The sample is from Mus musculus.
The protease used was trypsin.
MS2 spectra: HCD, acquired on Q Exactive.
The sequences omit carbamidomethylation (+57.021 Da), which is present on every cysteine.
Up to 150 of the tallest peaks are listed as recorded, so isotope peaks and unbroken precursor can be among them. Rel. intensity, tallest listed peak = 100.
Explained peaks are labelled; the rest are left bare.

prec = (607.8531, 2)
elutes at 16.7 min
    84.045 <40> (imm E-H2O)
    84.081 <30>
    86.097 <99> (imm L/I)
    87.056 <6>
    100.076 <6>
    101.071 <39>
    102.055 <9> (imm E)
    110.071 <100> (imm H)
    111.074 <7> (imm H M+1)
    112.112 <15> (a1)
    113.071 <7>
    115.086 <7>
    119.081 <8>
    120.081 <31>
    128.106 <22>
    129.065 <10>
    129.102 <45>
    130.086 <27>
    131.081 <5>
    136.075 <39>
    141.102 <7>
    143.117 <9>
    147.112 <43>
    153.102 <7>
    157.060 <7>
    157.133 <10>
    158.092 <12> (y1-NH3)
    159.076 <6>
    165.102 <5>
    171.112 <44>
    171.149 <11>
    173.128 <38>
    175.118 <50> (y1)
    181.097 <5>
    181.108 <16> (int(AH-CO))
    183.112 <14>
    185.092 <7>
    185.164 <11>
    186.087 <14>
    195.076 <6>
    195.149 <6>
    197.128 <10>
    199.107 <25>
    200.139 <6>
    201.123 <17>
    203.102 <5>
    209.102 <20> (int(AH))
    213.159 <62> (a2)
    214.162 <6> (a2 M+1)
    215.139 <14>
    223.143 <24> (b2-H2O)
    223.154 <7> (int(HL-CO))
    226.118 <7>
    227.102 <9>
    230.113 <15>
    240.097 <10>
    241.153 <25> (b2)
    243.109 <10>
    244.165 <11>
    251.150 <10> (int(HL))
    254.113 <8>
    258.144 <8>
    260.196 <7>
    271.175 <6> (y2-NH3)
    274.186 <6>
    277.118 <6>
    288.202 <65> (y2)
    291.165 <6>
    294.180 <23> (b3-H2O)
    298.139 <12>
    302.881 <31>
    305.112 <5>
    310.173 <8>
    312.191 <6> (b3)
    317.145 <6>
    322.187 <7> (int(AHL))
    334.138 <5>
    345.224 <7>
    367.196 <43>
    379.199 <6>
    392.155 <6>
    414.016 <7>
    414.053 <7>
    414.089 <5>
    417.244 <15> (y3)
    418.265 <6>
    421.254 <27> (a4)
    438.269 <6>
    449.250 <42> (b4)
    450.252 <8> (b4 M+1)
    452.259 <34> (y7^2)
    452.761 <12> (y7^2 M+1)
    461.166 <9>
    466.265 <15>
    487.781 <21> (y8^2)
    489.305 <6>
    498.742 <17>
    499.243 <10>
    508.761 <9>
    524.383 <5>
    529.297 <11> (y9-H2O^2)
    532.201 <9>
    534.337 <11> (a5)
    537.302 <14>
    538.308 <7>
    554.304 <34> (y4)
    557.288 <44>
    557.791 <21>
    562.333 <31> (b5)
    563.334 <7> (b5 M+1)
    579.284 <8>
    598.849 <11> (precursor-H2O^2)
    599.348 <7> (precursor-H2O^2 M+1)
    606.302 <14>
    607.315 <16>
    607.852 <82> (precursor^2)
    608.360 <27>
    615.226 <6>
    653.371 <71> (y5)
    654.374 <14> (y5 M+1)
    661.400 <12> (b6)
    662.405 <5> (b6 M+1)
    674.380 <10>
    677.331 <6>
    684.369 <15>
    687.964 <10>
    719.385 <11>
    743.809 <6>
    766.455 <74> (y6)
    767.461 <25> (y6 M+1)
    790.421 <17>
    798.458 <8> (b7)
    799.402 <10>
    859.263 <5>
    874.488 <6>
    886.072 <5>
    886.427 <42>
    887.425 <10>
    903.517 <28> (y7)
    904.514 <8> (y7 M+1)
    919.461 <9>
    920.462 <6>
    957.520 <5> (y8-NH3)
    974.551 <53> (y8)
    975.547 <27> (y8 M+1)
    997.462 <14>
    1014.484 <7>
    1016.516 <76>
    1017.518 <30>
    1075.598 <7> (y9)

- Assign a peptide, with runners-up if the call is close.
  (+26)-ITAHLVHELR 0.85

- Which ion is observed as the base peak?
  Peak at m/z 110.071, assigned imm H: the immonium ion of histidine.

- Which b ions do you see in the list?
  b2, b3, b4, b5, b6 and b7.

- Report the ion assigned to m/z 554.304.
  The peak at m/z 554.304 belongs to y4, i.e. the last 4 residues (HELR), charge 1+.

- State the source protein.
  3-ketoacyl-CoA thiolase, mitochondrial (Acaa2, Q8BWT1), residues 361 to 370.